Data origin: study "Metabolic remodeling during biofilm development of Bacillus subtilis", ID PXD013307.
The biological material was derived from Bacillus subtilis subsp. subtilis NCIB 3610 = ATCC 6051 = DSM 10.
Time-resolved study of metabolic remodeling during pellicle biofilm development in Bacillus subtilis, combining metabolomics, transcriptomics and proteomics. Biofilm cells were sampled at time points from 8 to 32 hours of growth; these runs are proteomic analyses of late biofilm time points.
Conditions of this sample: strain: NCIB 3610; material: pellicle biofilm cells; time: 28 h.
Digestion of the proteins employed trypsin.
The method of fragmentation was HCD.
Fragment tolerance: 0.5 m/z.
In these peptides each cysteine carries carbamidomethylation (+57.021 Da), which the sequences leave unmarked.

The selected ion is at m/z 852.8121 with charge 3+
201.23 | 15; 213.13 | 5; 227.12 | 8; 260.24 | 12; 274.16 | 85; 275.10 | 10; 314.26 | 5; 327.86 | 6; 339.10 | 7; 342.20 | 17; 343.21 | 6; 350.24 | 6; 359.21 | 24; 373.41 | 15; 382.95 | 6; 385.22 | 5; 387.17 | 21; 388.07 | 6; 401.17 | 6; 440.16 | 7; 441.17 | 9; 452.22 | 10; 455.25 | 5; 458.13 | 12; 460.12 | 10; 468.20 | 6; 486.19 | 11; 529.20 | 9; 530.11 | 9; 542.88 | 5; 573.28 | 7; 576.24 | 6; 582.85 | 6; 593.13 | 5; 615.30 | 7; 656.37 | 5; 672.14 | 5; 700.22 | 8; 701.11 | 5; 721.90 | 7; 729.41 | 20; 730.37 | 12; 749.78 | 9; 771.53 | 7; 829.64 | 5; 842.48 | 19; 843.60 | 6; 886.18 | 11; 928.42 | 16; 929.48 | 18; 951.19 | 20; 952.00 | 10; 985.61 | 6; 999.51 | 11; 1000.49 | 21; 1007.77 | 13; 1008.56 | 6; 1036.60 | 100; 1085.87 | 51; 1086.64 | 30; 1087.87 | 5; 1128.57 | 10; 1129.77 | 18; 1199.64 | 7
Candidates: {"TGDIVGLMLDRSPDMIIGVLSILK": "99%"}
Calculated mass: 2555.4067 Da | Error: +3.0 ppm | Intensity explained: 43% | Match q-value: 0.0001 | Source protein: Plipastatin synthase subunit B (ppsB, P39846) | Organism: Bacillus subtilis | Observed mass: 2555.414 Da | Residues whose order the peaks leave open: T1-G2, M8-D10, R11-I16, G18-V19, L23-K24
Interpreted peaks: b3 = 274.16, y20²⁺ = 1085.87, a4 = 359.21, b4 = 387.17, y7 = 729.41, y17²⁺ = 951.19, y8 = 842.48, y3 = 373.41, y18²⁺ = 1007.77, y2 = 260.24, y7+i = 730.37, a5 = 458.13, b5 = 486.19, y4 = 460.12, y5 = 573.28, y22²⁺ = 1199.64, y14²⁺ = 771.53, y8+i = 843.60, b5-H2O = 468.20, b4+i = 388.07, b7 = 656.37